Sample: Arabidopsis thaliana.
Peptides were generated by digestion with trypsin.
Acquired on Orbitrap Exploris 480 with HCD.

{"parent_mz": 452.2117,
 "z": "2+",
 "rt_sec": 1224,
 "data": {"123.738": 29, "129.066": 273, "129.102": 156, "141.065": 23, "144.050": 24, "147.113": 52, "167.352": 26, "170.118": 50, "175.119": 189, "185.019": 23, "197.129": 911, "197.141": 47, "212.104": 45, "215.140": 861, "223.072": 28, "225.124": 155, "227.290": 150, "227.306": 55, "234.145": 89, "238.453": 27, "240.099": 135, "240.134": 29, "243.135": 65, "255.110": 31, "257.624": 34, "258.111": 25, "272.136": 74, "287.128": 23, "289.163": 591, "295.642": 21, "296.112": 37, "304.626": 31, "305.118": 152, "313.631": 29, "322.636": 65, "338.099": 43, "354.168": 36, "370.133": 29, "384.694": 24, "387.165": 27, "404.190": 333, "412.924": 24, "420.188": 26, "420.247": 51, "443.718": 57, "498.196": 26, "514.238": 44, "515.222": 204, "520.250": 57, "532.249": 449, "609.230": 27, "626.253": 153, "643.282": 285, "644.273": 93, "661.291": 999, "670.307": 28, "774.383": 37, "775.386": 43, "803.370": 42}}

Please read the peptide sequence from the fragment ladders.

Taking the precursor at m/z 452.2117 with its charge of 2+, we get a neutral mass of 902.409 Da.

The y ions, taken from the C-terminus, build up from water plus a proton (19.018):
y1 175.119: +156.101 = R
y2 289.163: +114.044 = N
y3 404.190: +115.027 = D
y4 532.249: +128.059 = Q
y5 661.291: +129.042 = E
y6 774.383: +113.092 = L/I
Interval from the last y ion to the full peptide (MH+): 129.03 = E

Result: EIEQDNR, 902.409 Da (calculated). The ladders do not distinguish L from I.

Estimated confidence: 99%
Assigned peaks: 175.119 [y1] | 215.140 [a2] | 225.124 [b2-H2O] | 243.135 [b2] | 257.624 [y4-H2O^2] | 258.111 [y4-NH3^2] | 272.136 [y2-NH3] | 289.163 [y2] | 322.636 [y5-NH3^2] | 354.168 [b3-H2O] | 387.165 [y3-NH3] | 404.190 [y3] | 514.238 [y4-H2O] | 515.222 [y4-NH3] | 532.249 [y4] | 643.282 [y5-H2O] | 661.291 [y5] | 774.383 [y6]